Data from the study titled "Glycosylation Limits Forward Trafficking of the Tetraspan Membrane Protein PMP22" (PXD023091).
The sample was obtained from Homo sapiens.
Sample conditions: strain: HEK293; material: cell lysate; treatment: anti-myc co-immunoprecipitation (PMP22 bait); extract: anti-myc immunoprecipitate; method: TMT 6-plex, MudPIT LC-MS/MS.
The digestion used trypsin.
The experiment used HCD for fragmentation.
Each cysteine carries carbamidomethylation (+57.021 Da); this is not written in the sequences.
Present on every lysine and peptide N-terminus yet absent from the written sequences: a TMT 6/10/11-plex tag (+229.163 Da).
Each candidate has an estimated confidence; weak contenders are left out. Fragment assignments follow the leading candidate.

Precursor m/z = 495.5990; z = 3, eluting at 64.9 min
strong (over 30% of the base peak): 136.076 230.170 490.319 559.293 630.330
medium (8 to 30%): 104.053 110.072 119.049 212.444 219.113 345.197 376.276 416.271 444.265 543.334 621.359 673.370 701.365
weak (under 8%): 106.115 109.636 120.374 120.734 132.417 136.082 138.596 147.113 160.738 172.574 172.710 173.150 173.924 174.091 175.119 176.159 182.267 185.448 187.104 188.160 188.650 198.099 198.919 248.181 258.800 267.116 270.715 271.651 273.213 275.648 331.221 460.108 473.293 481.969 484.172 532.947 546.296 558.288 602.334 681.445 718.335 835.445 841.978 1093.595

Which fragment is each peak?
ion	m/z
y1	376.276
y2	490.319
y3	621.359
b1	345.197
b2	444.265
b3	559.293
b4	630.330
b5	701.365
y2-NH3	473.293
a2	416.271
a4	602.334
a5	673.370
immonium M	104.053
immonium Y	136.076
tag ion	230.170

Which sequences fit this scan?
{"DVDAAYMNK": "99%"}

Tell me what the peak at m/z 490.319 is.
mz=490.319; ion=y2; description=the last 2 residues (NK), charge 1+

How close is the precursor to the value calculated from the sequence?
The deviation from the calculated m/z of 495.5988 is +0.3 ppm.